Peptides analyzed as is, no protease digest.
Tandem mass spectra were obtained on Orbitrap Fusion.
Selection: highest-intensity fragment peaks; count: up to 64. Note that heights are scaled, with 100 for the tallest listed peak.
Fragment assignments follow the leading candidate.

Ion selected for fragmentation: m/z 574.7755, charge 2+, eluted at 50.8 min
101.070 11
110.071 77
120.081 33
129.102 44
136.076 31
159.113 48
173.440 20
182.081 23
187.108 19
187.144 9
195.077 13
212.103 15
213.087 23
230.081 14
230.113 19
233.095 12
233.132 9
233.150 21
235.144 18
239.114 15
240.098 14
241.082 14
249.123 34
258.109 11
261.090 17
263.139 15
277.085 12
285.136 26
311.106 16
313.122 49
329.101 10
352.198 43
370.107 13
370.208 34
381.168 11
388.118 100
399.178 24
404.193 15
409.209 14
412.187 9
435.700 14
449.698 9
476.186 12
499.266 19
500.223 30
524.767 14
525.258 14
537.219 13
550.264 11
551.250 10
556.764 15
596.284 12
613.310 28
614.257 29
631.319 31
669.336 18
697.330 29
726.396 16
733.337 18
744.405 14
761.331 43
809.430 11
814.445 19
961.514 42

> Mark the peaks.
[(233.150, "y2"), (370.208, "y3"), (631.319, "y5"), (744.405, "y6"), (258.109, "b2"), (352.198, "y3-H2O"), (499.266, "y4-H2O"), (613.310, "y5-H2O"), (726.396, "y6-H2O"), (240.098, "b2-H2O"), (241.082, "b2-NH3"), (388.118, "b3-NH3"), (614.257, "b5-H2O"), (761.331, "b6-H2O"), (449.698, "b7-H2O²⁺"), (101.070, "a1"), (230.113, "a2"), (239.114, "internal-HT"), (277.085, "internal-EM[Oxidation]"), (285.136, "internal-FH"), (399.178, "internal-NFH"), (500.223, "internal-NFHT"), (110.071, "imm. H"), (120.081, "imm. F")]

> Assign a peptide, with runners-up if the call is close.
1) QEM[Oxidation]INFHTI [0.99]

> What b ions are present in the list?
b2.

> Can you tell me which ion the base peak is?
At m/z 388.118: b3-NH3, corresponding to the first 3 residues (QEM), charge 1+ after loss of ammonia.